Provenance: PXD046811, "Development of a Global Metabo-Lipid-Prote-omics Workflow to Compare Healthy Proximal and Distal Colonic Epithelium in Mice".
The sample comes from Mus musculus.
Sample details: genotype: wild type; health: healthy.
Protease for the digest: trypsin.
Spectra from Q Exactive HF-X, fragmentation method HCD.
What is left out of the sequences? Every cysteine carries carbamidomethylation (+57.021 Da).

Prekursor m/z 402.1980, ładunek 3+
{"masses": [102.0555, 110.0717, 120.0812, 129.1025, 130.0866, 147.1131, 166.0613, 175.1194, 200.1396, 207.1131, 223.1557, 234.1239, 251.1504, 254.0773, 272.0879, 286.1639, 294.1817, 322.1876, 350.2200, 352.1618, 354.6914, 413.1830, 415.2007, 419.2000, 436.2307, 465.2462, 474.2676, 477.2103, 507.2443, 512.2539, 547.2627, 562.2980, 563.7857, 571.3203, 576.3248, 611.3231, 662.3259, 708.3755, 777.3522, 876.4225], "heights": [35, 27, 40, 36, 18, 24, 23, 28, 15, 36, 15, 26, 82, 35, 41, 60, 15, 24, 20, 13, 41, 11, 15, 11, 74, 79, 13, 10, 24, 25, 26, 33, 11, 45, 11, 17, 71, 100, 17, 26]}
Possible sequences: {"LSQVDPEM(ox)AAK": "highly likely"}
Precursor error: -6.9 ppm | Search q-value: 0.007 | Protein's organism: Mus musculus | Neutral mass: 1203.572 Da
Fragment matches: 147.1131 = y1, 436.2307 = y4, 662.3259 = y6, 777.3522 = y7, 876.4225 = y8, 129.1025 = y1-18, 130.0866 = y1-17, 200.1396 = y2-18, 419.2000 = y4-17, 547.2627 = y5-18, 102.0555 = immonium E